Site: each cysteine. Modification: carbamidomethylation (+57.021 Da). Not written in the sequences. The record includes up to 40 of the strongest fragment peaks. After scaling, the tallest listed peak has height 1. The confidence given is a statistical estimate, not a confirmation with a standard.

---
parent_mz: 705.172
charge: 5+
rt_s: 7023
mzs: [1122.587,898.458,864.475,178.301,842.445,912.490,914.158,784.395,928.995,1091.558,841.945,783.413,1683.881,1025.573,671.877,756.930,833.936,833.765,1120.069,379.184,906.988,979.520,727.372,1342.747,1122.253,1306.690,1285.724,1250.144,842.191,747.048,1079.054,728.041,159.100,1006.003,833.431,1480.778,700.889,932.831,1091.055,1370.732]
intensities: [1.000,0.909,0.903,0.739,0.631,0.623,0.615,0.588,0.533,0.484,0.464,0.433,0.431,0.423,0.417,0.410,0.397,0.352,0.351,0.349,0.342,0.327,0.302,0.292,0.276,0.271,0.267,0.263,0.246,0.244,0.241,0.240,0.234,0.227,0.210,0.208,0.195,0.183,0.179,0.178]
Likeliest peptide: [+42.0106]-VEADRPGKLFIGGLNTETNEKALEAVFGKYGR
Certainty: fairly confident, 90%
PTMs: acetylation on the N-terminus; Calculated monoisotopic mass: 3520.8314 Da; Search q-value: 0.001; Protein's organism: Homo sapiens; Precursor neutral mass: 3520.824 Da
Ion assignments: 159.100 = z1, 379.184 = z3, 783.413 = z14++, 833.936 = z15++, 898.458 = z16++, 1006.003 = z18++, 1091.055 = z20++, 833.431 = z23+++, 932.831 = z26+++, 727.372 = c6, 784.395 = c7, 912.490 = c8, 1025.573 = c9, 1285.724 = c11, 1342.747 = c12, 671.877 = c12++, 756.930 = c14++, 864.475 = c16++, 928.995 = c17++, 979.520 = c18++, 1122.253 = c31+++, 833.765 = z23+++ M+1, 1122.587 = c31+++ M+1

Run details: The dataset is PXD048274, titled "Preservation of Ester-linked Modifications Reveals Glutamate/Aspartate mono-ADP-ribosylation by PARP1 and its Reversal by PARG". The analysed material came from Homo sapiens. Experimental condition: strain: U2OS; material: cells; genotype: HPF1 knockout; treatment: hydrogen peroxide; dose: 2 mM; time: 10 min; extract: whole cell lysate, mono-ADP-ribose peptide enrichment. Protein cleavage by trypsin. Acquisition: ETD on Orbitrap Fusion Lumos.